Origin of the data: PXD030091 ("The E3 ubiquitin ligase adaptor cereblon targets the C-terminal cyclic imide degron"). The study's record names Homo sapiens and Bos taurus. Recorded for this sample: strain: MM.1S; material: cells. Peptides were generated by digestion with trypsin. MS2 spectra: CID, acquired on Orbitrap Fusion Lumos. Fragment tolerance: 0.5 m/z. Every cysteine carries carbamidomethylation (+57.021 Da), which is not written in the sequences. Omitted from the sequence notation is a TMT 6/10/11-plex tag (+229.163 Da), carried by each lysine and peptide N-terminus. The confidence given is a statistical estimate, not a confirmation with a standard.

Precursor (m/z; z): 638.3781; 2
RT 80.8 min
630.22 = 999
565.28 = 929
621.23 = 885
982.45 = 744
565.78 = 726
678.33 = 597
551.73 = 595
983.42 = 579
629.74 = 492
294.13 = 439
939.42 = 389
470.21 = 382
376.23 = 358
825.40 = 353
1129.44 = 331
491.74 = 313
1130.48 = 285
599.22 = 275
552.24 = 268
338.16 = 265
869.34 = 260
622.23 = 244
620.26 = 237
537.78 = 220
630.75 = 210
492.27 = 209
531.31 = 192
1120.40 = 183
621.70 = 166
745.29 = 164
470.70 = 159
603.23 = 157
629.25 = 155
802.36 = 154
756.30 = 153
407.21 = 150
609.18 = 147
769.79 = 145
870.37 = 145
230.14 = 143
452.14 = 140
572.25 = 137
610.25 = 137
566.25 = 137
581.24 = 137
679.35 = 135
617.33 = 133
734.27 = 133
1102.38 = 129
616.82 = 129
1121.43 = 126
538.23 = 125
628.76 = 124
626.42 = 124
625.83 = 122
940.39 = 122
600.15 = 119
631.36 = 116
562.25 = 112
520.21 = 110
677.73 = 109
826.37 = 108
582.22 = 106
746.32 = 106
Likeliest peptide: LTSPGALLFQ
Probability correct: 0.99
Alternative assignments: n/a
Calculated monoisotopic mass: 1274.7437 Da | Precursor error: -1.6 ppm | Matched intensity: 22% | Bond coverage: 5 of 9 | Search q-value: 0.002 | From protein: Mitotic checkpoint serine/threonine-protein kinase BUB1 beta (BUB1B, O60566) | Location: 1041-1050 | Organism: Homo sapiens
What each peak is: 294.13 y2; 407.21 y3; 520.21 y4; 531.31 b3; 629.25 p-H2O^2; 745.29 y7; 756.30 b6; 869.34 b7; 870.37 b7 13C; 982.45 b8; 983.42 b8 13C; 1129.44 b9; 1130.48 b9 13C